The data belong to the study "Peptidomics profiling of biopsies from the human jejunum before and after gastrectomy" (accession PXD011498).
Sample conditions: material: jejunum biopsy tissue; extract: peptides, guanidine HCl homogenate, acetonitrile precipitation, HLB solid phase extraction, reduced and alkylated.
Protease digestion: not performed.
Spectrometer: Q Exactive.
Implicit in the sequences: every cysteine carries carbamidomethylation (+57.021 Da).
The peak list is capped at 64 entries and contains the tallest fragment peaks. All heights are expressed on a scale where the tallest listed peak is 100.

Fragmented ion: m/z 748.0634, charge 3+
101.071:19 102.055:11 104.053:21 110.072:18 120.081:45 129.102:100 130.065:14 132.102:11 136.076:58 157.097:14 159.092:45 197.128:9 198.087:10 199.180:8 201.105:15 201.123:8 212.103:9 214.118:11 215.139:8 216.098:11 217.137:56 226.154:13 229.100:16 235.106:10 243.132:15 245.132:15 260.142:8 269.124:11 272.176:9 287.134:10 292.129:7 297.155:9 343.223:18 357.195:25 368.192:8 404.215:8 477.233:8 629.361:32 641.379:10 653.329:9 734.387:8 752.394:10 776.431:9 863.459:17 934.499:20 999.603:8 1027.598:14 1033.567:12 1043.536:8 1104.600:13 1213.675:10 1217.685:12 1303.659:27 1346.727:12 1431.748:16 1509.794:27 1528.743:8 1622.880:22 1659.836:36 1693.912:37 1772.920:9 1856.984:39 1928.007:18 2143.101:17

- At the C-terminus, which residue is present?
  Glutamate (E)

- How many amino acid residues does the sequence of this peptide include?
  21 residues long.

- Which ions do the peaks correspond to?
  y3+ (404.215); y5+ (629.361); y6+ (776.431); y7+ (863.459); y8+ (934.499); y9+ (1033.567); y10+ (1104.600); y11+ (1217.685); y12+ (1346.727); y13+ (1509.794); y14+ (1622.880); y15+ (1693.912); y16+ (1856.984); y17+ (1928.007); y19++ (1043.536); y20+ (2143.101); b2+ (157.097); b3+ (214.118); b4-H2O+ (297.155); b5-H2O+ (368.192); a2+ (129.102); internal GGT-H2O (198.087); internal EL-CO (215.139); internal GGT (216.098); internal PK (226.154); internal AY (235.106); internal EL (243.132); internal GGTA (287.134); internal AIYE (477.233); Q immonium (101.071); E immonium (102.055); F immonium (120.081); Y immonium (136.076)

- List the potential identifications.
  - VGGTAYAIYELAVASFPKKQE	very strong, 99%

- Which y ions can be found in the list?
  y3, y5, y6, y7, y8, y9, y10, y11, y12, y13, y14, y15, y16, y17, y19 and y20.

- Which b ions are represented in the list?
  b2 and b3.

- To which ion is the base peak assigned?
  Assignment for m/z 129.102: a2+, i.e. the first 2 residues (VG), charge 1+, minus CO.

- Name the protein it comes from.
  Cytochrome c oxidase subunit 7A2, mitochondrial (COX7A2, P14406), residues 63 to 83.